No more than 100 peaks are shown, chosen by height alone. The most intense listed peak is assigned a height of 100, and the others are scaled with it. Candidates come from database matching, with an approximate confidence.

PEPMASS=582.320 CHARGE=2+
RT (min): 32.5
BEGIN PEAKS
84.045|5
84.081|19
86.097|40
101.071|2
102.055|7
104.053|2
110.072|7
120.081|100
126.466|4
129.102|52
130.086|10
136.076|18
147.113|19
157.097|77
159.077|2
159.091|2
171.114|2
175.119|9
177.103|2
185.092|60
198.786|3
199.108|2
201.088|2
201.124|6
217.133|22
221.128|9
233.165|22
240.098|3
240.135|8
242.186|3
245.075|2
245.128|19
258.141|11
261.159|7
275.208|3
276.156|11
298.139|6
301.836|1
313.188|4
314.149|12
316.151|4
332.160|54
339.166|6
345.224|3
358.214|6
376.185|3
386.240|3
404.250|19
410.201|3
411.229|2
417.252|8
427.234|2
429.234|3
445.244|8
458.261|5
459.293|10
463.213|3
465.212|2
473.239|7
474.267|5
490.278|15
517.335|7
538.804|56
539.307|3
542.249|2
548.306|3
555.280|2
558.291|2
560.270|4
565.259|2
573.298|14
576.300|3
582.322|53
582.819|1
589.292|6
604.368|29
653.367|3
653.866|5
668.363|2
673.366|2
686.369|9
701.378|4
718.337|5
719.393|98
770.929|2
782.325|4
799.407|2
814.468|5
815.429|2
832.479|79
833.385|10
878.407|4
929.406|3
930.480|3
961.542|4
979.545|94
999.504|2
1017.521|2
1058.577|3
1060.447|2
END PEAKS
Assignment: SPFLDSLKEK
Assignment confidence: secure, 99%
Elemental formula: C53H86N12O17
Monoisotopic mass: 1162.6234 Da
Matched intensity: 84%
Species: Sordaria macrospora
Observed mass: 1162.625 Da
Order not fixed by the main ion series: none
Interpreted peaks: 84.045 = imm. E-H2O, 84.081 = imm. K-NH3, 86.097 = imm. L/I, 102.055 = imm. E, 120.081 = imm. F, 129.102 = y1-H2O, 130.086 = y1-NH3, 147.113 = y1, 157.097 = a2, 185.092 = b2, 201.124 = internal SL, 217.133 = internal PF-CO, 233.165 = internal FL-CO, 242.186 = internal LK, 245.128 = internal PF, 258.141 = y2-H2O, 261.159 = internal FL, 276.156 = y2, 298.139 = internal LDS-H2O, 314.149 = b3-H2O, 316.151 = internal LDS, 332.160 = b3, 358.214 = internal PFL, 376.185 = internal FLD, 386.240 = y3-H2O, 404.250 = y3, 417.252 = a4, 427.234 = b4-H2O, 429.234 = internal LDSL, 445.244 = b4, 458.261 = internal SLKE, 473.239 = internal PFLD, 490.278 = y8^2+, 517.335 = y4, 538.804 = y9^2+, 539.307 = y9^2+ 13C, 560.270 = b5, 582.322 = prec^2+, 582.819 = prec^2+ 13C, 604.368 = y5, 701.378 = y6-H2O, 719.393 = y6, 814.468 = y7-H2O, 832.479 = y7, 961.542 = y8-H2O, 979.545 = y8, 1017.521 = b9

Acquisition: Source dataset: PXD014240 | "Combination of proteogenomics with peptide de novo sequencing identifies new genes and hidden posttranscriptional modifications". The sample under study is from Sordaria macrospora. Conditions of this sample: strain: R19027 (wild type); genotype: wild type; genome: PRJNA391581; material: mycelium; time: 7 days; medium: BMM liquid medium; method: trypsin digestion, pH 8. The protease here was trypsin.